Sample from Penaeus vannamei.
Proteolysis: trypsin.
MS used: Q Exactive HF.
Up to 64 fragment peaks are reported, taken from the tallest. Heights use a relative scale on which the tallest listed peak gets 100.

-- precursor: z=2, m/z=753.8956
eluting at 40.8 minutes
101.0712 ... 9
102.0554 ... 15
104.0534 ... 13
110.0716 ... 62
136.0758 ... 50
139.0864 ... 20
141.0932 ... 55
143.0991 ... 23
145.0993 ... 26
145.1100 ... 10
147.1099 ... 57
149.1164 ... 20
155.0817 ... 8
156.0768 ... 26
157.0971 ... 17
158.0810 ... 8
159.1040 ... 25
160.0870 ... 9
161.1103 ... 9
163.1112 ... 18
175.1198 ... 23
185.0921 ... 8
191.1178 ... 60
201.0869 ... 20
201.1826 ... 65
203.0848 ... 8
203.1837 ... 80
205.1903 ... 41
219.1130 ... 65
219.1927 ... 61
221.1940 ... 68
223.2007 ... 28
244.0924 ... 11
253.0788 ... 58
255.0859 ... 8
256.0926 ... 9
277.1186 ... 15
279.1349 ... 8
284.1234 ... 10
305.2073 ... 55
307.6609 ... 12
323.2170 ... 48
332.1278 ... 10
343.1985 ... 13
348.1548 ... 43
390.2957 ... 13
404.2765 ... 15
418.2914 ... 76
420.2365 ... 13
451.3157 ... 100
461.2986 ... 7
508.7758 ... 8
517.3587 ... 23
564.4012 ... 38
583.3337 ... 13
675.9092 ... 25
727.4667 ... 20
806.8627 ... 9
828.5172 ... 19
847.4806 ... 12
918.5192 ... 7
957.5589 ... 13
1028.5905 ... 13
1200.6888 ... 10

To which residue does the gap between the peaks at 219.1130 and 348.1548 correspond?
Peak-to-peak difference 129.0418; matches glutamate (E), residue mass 129.0426.

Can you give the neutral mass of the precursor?
Applying (m/z − 1.00728) × 2 yields 1505.777 Da.

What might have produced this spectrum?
{"AFEMAETYIK[+304.2054]": "99%"}

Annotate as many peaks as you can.
451.32 y1 | 564.40 y2 | 727.47 y3 | 828.52 y4 | 957.56 y5 | 1028.59 y6 | 219.11 b2 | 348.15 b3 | 191.12 a2 | 332.13 int EMA | 102.06 imm(E) | 104.05 imm(M) | 136.08 imm(Y)

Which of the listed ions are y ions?
y1, y2, y3, y4, y5 and y6.

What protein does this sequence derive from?
Gelsolin (C7M84_011321, A0A3R7MUZ7), residues 680 to 689.

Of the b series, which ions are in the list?
b2 and b3.